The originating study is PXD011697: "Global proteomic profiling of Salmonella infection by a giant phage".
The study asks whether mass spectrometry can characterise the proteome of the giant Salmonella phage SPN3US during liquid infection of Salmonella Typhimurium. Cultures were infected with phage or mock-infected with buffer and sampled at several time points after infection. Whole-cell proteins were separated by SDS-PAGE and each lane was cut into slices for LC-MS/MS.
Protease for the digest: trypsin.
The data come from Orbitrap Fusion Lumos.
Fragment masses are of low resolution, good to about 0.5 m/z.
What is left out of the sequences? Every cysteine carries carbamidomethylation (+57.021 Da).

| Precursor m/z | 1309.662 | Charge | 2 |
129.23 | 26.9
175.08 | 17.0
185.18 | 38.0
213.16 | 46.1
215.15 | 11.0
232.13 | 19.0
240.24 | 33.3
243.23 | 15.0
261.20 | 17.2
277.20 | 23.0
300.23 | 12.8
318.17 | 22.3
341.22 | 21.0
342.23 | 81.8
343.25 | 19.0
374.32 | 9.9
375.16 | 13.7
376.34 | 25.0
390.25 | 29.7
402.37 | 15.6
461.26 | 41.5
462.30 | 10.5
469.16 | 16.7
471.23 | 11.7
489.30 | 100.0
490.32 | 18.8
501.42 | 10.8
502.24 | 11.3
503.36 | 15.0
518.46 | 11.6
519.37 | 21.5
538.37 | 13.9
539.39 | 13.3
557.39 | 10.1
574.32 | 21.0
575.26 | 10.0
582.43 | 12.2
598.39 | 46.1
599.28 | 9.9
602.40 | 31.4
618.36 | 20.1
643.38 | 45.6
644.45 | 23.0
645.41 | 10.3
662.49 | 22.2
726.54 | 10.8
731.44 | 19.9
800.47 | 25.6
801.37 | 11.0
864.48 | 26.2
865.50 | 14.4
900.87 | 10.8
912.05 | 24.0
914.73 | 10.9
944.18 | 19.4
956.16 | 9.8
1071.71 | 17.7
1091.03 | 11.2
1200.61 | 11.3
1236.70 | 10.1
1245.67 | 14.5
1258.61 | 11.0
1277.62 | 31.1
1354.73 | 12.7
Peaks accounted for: b4 = 489.30 | b3 = 342.23 | b2 = 213.16 | a4 = 461.26 | a2 = 185.18 | b5 = 602.40 | y8 = 864.48 | y6 = 662.49 | a5 = 574.32 | b6 = 731.44 | y17 2+ = 944.18 | y2 = 232.13 | b4 iso1 = 490.32 | b9 = 1071.71 | y1 = 175.08 | y4 = 402.37 | y8 iso1 = 865.50 | b4-H2O = 471.23 | y2-NH3 = 215.15
Rank 1: IVEFIEKPDQPQTLDSDLM(ox)AVGR isolated at M+1
Chance of being right: 45%
Could also be: IVEFIEKPDEPQTLDSDLM(ox)AVGR 40%
Another sequence also explains some of the peaks.